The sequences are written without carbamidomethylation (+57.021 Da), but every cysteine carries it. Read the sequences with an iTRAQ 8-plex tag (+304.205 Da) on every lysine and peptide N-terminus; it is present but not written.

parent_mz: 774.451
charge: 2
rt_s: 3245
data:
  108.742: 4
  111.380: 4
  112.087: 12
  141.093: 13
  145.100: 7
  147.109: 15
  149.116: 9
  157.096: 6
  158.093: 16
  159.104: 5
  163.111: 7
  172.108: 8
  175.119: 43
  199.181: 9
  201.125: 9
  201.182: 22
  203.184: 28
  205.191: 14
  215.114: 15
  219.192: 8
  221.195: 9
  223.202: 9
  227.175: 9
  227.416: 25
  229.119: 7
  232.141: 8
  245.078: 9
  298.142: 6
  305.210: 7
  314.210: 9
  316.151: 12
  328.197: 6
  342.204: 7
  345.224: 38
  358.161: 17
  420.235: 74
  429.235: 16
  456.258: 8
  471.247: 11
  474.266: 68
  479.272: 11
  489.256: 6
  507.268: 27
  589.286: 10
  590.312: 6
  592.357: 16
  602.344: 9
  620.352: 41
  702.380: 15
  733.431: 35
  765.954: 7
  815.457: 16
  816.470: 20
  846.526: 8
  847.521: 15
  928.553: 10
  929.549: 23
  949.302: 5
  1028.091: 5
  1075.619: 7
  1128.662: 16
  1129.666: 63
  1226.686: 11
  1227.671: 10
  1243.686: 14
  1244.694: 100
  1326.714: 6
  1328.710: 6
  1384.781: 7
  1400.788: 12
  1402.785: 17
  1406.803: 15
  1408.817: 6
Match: DSLIIIDELGR [near certain]
Elemental formula: C61[13C]7H118N17[15N]O22; Share of listed intensity explained: 50%; Backbone bonds with an ion: 10 of 10; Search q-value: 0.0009; Precursor neutral mass: 1546.887 Da; Stretches of unproven order: none
Ions assigned: 112.087 imm(R-NH3), 158.093 y1-NH3, 175.119 y1, 199.181 internal LI-CO, 201.125 internal SL, 215.114 y2-NH3, 227.175 internal LI, 229.119 internal ID, 232.141 y2, 245.078 internal DE, 305.210 cleaved tag, 328.197 y3-NH3, 342.204 internal IID, 345.224 y3, 358.161 internal IDE, 420.235 b1, 456.258 y4-H2O, 471.247 internal IIDE, 474.266 y4, 479.272 a2, 489.256 b2-H2O, 507.268 b2, 589.286 y5, 592.357 a3, 602.344 b3-H2O, 620.352 b3, 702.380 y6, 733.431 b4, 815.457 y7, 846.526 b5, 928.553 y8, 1128.662 y10

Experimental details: Sample source (organism): Capra hircus. The sample: strain: Anhui white goat; material: ovary; itraq mix: prepubertal and pubertal ovaries. Proteins were subjected to digestion with trypsin. Run on Q Exactive HF.